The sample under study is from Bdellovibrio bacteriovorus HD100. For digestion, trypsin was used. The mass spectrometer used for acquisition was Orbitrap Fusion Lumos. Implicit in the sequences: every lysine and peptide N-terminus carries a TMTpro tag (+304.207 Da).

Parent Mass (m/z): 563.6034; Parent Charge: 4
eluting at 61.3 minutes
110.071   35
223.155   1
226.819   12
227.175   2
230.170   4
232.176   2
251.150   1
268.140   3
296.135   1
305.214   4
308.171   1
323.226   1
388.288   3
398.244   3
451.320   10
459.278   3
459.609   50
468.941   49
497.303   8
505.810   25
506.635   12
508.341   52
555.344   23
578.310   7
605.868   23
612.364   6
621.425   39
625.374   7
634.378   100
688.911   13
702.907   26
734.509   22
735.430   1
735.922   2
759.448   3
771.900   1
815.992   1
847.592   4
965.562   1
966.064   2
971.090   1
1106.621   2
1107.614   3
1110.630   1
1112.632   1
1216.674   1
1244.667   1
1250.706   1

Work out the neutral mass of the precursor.
First m/z − 1.00728, then × 4: 2250.384 Da.

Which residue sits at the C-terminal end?
K = lysine.

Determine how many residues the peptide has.
13 residues in total.

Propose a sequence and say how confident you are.
1. TGDKVTGHLLIGK: secure, 99%

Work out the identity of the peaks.
y1+ +K (451.320) | y2+ +G (508.341) | y3+ +I (621.425) | y4+ +L (734.509) | y5+ +L (847.592) | b3+ +TGD (578.310) | b4++ +K (505.810) | b5++ +V (555.344) | b6++ +T (605.868) | b7++ +G (634.378) | b8++ +H (702.907) | b8+++ (468.941) | b9++ +L (759.448) | b9+++ (506.635) | b10++ +L (815.992) | b7-H2O++ (625.374) | int HL-CO (223.155) | int LL (227.175) | int HL (251.150) | int TGH (296.135) | int GHL (308.171) | Imm-H (110.071) | cleaved tag (305.214)

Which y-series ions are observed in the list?
y1, y2, y3, y4 and y5.

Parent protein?
Hemolysin (yugS, Q6MQ43), residues 159 to 171.

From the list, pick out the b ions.
b3, b4, b5, b6, b7, b8, b9 and b10.